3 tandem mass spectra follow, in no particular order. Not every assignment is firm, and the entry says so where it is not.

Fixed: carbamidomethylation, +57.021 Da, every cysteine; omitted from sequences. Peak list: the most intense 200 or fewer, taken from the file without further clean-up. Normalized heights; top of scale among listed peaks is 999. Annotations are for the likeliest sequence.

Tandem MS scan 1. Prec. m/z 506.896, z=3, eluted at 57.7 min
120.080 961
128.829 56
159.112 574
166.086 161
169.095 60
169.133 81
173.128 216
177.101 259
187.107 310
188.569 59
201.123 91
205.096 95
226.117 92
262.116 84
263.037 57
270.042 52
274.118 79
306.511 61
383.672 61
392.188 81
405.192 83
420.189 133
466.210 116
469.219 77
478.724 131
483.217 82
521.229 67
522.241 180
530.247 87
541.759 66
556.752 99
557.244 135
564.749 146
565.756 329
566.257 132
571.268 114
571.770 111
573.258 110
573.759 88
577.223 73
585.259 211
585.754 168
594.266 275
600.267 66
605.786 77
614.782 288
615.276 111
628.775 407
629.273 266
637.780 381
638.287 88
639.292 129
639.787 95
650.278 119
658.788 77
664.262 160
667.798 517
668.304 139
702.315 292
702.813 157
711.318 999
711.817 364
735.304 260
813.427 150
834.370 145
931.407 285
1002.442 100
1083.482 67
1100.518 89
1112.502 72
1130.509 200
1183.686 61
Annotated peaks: none
Peptide call: no peptide assigned

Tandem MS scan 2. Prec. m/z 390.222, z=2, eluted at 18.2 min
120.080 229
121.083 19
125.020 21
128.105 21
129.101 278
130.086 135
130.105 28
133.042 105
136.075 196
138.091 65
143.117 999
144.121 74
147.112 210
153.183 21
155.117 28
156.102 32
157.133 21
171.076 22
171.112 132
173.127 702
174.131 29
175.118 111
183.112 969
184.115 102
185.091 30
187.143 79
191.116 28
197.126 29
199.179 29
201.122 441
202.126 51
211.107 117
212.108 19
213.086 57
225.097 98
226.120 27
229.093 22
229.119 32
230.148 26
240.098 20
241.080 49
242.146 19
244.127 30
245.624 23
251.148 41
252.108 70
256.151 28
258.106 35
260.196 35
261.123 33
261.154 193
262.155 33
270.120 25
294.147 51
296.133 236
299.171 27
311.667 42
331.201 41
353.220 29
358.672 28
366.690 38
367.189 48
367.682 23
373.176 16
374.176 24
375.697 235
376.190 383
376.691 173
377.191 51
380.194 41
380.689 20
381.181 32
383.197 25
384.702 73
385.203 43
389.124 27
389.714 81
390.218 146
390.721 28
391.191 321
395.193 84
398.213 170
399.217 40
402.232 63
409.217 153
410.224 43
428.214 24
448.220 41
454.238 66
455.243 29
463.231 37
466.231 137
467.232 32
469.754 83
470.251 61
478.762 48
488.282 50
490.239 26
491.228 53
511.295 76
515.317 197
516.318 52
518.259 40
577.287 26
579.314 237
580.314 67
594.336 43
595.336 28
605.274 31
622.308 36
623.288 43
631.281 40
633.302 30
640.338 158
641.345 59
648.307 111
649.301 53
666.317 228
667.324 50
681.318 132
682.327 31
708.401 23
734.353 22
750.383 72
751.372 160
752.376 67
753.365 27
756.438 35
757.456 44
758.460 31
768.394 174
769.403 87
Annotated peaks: none
Peptide call: not identified

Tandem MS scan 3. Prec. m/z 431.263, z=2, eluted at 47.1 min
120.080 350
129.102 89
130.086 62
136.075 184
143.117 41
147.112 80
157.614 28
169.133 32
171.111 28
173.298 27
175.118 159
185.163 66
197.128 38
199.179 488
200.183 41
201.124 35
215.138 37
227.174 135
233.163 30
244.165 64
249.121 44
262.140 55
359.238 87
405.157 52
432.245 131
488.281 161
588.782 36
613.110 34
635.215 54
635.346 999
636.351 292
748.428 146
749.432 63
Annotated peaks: 120.080 [Imm-F] | 175.118 [y(1)] | 199.179 [a(2)] | 200.183 [a(2)+i] | 227.174 [b(2)] | 359.238 [y(3)] | 488.281 [y(4)] | 635.346 [y(5)] | 636.351 [y(5)+i] | 748.428 [y(6)] | 749.432 [y(6)+i]
Peptide call: LLFELAR [85%]

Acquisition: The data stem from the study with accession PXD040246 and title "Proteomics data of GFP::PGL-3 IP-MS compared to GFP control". The sample derives from Caenorhabditis elegans. Recorded for this sample: material: embryos; treatment: heat stress (26 °C); extract: GFP-Trap immunoprecipitation. Cleaved with trypsin. Spectra from Orbitrap Exploris 480, fragmentation method HCD.